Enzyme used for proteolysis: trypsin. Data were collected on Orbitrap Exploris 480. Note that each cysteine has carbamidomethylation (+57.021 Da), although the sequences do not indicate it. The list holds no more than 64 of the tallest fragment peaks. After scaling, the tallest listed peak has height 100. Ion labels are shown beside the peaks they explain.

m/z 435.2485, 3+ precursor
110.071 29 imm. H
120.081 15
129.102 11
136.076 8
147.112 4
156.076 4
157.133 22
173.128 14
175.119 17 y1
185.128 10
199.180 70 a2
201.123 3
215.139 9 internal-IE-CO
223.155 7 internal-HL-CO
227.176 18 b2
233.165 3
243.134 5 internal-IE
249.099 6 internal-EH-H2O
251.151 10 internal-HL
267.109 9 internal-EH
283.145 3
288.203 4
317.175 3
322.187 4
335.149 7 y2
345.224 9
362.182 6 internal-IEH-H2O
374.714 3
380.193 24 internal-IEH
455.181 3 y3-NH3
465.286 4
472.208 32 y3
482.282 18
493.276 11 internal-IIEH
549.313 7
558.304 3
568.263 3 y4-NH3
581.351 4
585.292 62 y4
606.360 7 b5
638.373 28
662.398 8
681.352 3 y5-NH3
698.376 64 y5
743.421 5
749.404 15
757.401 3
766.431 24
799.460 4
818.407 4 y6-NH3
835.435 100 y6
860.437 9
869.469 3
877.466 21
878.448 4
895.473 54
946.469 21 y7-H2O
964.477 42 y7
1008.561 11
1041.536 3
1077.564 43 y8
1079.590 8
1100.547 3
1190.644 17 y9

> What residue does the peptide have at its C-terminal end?
Residue: arginine (R).

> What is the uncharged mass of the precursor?
Taking the proton mass 1.00728 off the m/z and then multiplying by 3 gives 1302.724 Da.

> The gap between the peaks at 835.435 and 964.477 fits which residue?
For a gap of 129.042, the match is glutamate (E), with residue mass 129.043.

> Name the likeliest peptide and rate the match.
LIIEHLIHCR
How sure: firm, 99%
Could also be: none in contention